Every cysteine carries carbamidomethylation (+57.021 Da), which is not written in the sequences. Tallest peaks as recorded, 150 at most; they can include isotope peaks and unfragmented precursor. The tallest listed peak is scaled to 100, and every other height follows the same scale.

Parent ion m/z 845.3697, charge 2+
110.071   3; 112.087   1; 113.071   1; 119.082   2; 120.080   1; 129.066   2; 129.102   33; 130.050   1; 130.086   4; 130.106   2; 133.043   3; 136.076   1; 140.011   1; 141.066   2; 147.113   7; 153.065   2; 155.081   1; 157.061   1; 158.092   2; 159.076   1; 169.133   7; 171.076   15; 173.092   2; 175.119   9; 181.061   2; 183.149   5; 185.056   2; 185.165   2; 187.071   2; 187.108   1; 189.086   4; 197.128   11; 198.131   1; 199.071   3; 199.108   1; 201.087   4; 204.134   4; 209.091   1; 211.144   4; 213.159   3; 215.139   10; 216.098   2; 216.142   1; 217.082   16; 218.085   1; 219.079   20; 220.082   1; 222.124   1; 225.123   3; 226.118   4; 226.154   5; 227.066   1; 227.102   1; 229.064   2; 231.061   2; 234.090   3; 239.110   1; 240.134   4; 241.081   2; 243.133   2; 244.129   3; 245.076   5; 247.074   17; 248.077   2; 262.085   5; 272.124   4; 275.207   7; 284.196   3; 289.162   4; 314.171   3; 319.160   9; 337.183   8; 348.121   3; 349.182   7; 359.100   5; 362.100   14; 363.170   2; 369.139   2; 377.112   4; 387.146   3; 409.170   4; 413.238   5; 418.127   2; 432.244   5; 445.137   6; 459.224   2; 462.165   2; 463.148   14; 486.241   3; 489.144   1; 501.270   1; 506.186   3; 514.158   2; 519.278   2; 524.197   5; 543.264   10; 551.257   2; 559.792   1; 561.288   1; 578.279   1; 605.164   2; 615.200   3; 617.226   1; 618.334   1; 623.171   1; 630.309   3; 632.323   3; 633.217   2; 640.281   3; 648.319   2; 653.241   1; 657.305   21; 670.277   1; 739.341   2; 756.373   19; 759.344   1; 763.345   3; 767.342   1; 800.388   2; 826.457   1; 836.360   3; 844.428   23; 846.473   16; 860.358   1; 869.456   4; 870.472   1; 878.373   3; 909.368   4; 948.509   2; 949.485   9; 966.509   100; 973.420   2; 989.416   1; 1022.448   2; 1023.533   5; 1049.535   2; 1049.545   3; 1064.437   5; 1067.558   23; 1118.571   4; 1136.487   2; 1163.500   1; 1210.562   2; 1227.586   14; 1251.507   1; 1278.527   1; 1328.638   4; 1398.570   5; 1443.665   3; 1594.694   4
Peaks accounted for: [(110.071, "Imm-H"), (112.087, "Imm-R-NH3"), (133.043, "Imm-C(cam)"), (158.092, "y1-NH3"), (175.119, "y1"), (183.149, "int PI-CO"), (185.165, "int IV-CO"), (189.086, "int DT-CO"), (199.071, "int DT-H2O"), (199.108, "int TP"), (211.144, "int PI"), (213.159, "int IV"), (217.082, "int DT"), (218.085, "int DT M+1"), (219.079, "a2"), (220.082, "a2 M+1"), (229.064, "b2-H2O"), (234.090, "int TC-CO"), (247.074, "b2"), (248.077, "b2 M+1"), (262.085, "int TC"), (348.121, "int MDT"), (349.182, "y3"), (359.100, "int DTC-H2O"), (362.100, "b3"), (377.112, "int DTC"), (445.137, "b4-H2O"), (463.148, "b4"), (486.241, "y4"), (543.264, "y5"), (605.164, "b5-H2O"), (618.334, "int PIVNGH"), (640.281, "y6-NH3"), (657.305, "y6"), (739.341, "y7-NH3"), (756.373, "y7"), (836.360, "prec-H2O²⁺"), (869.456, "y8"), (949.485, "y9-NH3"), (966.509, "y9"), (1049.545, "y10-H2O"), (1067.558, "y10"), (1210.562, "y11-NH3"), (1227.586, "y11"), (1328.638, "y12"), (1443.665, "y13")]
Peptide call: DMDTCTPIVNGHSSR (confidence 99%)
Chemical formula: C66H108N22O26S2; Calculated monoisotopic mass: 1688.7247 Da; Intensity explained: 52%; Stretches of unproven order: D1-M2

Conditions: The study covers Spodoptera frugiperda and Trichoplusia ni. Recorded for this sample: strain: Sf21; material: cells; extract: tryptic peptides, high pH reversed-phase prefractionated; method: MaxQuant Andromeda peak list, HCD FTMS. Proteins were proteolysed with trypsin. The peak lists were processed by MaxQuant, which moves fragments of known charge to their 1+ m/z.